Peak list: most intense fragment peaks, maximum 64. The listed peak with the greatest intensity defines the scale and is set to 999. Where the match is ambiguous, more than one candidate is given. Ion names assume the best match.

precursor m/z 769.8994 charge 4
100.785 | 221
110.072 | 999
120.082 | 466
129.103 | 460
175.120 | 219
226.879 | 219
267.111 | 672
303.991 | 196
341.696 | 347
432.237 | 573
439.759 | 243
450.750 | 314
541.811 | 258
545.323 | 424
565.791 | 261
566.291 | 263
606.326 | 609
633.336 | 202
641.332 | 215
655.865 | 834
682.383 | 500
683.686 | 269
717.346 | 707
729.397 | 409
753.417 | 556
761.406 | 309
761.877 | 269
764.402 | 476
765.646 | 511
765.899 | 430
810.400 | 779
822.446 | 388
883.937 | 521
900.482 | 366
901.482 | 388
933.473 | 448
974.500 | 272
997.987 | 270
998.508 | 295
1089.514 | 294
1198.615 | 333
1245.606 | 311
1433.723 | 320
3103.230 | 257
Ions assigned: 110.072 is imm H, 120.082 is imm F, 175.120 is y1, 267.111 is b2, 341.696 is y5^2, 432.237 is y3, 439.759 is b7^2, 450.750 is y7^2, 541.811 is b9^2, 545.323 is y4, 565.791 is y9^2, 566.291 is y9^2 M+1, 606.326 is b10^2, 655.865 is b11^2, 682.383 is y5, 717.346 is y12^2, 729.397 is b12^2, 753.417 is y6, 764.402 is b13-17^2, 765.646 is prec-17^4, 765.899 is prec-17^4 M+1, 810.400 is y14^2, 822.446 is b14^2, 883.937 is y15^2, 900.482 is y7, 901.482 is y7 M+1, 933.473 is y16^2, 997.987 is y17^2, 1245.606 is y10
Candidates: {"HEELKKLGFEVFSVSTDTEFAHLAWR": "99%"}
Modifications: none
Elemental formula: C142H210N36O41
Matched intensity: 77%
Cleavages seen: 15 of 25
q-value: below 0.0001
From protein: Alkyl hydroperoxide reductase C (C3Y92_16600, A0A4P6HPY9)
Observed mass: 3075.568 Da
Residues the ladder does not order: H1-E2, E3-L7, G8-F9, S13-V14, S15-T16, T18-E19, A24-W25

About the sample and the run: Enzyme: trypsin. Peptides were fragmented with HCD and the spectra were recorded on Orbitrap Exploris 480.